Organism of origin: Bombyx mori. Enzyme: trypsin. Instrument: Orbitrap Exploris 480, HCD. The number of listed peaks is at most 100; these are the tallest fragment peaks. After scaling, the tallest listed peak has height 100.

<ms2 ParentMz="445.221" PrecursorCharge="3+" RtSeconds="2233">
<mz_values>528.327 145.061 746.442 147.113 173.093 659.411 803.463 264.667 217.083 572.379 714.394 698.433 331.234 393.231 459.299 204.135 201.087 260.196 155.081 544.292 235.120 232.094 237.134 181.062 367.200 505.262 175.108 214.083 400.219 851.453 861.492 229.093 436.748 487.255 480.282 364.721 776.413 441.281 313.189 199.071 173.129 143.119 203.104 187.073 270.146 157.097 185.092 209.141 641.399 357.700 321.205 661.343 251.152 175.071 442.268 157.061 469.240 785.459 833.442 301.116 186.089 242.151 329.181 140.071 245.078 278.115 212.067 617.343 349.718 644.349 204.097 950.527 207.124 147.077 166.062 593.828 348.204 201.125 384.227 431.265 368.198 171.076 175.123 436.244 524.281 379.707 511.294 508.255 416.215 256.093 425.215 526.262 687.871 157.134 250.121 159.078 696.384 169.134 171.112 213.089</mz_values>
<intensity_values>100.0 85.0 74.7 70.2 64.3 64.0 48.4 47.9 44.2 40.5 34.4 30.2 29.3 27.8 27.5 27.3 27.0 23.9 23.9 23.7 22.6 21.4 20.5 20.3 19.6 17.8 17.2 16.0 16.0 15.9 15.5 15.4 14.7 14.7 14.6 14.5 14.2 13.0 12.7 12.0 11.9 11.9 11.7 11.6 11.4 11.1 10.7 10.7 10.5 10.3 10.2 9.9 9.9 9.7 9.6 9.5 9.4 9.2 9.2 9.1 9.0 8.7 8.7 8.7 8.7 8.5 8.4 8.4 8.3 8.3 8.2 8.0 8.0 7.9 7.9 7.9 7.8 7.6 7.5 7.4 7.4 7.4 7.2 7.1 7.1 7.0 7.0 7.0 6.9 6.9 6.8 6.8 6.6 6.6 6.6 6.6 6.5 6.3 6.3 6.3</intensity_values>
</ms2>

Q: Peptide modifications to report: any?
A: No, none.

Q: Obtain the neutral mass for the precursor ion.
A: A neutral mass of 1332.641 Da follows from (m/z − 1.00728) × 3.

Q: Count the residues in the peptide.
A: 11 residues.

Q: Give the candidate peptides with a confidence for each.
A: DENNYGIPQKR, 0.99

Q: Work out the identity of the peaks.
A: {"a2": 217.083, "b2": 245.078, "y4++": 264.667, "y5++": 321.205, "y6++": 349.718, "y3": 431.265, "y4-NH3": 511.294, "y4": 528.327, "y5": 641.399, "y6": 698.433, "y7": 861.492}
Probable second peptide in the scan: AETTSTVHVHPHLYGK (4+), giving y1 147.113, b2 201.087, y2 204.135, y3 367.200, y4 480.282, y5 617.343, y6 714.394, y7 851.453